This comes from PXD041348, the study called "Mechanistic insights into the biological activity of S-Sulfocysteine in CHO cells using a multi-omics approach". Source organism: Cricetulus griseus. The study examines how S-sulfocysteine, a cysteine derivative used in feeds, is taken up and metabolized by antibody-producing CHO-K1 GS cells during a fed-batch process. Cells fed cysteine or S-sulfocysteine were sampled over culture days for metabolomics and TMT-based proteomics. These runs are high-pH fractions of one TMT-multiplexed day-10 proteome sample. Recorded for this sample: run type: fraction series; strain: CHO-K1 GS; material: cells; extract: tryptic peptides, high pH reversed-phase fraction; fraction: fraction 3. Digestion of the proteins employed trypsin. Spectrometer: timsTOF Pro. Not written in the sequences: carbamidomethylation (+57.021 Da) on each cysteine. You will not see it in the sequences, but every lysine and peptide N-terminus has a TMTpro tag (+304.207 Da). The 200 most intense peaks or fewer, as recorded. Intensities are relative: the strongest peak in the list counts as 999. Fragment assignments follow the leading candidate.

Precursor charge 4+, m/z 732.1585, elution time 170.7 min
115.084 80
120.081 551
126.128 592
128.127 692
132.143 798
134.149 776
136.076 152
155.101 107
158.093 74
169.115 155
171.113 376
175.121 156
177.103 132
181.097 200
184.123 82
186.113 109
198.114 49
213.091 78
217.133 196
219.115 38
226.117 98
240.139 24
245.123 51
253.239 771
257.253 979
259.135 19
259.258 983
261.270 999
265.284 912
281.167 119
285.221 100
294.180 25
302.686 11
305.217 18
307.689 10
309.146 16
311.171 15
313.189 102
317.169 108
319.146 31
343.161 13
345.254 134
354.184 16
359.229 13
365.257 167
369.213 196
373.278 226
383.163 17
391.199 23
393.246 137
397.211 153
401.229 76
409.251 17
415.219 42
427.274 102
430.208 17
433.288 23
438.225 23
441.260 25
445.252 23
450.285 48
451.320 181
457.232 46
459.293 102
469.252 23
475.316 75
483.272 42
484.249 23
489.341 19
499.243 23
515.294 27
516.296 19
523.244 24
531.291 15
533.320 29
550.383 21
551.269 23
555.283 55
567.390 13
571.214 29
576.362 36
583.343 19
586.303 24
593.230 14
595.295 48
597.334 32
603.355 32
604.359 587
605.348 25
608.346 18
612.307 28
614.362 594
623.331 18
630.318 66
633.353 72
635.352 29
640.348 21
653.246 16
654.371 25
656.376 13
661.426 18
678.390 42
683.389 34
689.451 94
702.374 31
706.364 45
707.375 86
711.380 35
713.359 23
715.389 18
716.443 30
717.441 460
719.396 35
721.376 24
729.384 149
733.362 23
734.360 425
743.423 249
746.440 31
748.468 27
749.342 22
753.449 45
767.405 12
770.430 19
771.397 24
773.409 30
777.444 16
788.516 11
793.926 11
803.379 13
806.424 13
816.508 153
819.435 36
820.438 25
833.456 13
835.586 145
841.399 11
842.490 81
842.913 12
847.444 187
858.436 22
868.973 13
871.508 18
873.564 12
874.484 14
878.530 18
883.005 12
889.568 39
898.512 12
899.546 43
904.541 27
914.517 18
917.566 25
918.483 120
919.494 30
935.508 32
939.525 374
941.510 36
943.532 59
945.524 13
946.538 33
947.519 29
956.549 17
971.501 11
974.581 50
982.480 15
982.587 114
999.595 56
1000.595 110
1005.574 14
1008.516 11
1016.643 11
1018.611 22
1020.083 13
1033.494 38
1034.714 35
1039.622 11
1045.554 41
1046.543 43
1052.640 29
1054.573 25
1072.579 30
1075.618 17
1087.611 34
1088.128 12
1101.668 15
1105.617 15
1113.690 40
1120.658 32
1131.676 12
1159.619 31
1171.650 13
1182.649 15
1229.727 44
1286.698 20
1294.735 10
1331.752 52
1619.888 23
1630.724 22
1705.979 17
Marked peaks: 175.12: y1 +R, 614.36: y5, 307.69: y5++, 729.38: y6 +D, 939.53: y8 +PL, 1182.65: y11 +GSV, 770.43: y14++ +PFL, 734.36: b5, 847.44: b6 +L, 918.48: b7 +A, 1046.54: b8 +Q, 1159.62: b9 +L, 158.09: y1-NH3, 259.14: y2-NH3, 597.33: y5-NH3, 711.38: y6-H2O, 1087.61: y21-H2O++, 706.36: a5, 120.08: imm. F, 126.13: reporter ion, 128.13: reporter ion, 132.14: reporter ion, 134.15: reporter ion, 919.49: b7 M+1
ID: GGGEELAQLAGVPFLGSVPLDPQLTR
Confidence: probable, 90%
PTMs: only the fixed ones | Formula: C125[13C]7H214N32[15N]2O40 | Explained intensity: 30% | Backbone bonds with an ion: 11 of 25 | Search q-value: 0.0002 | Taxon: Cricetulus griseus | Observed mass: 2924.605 Da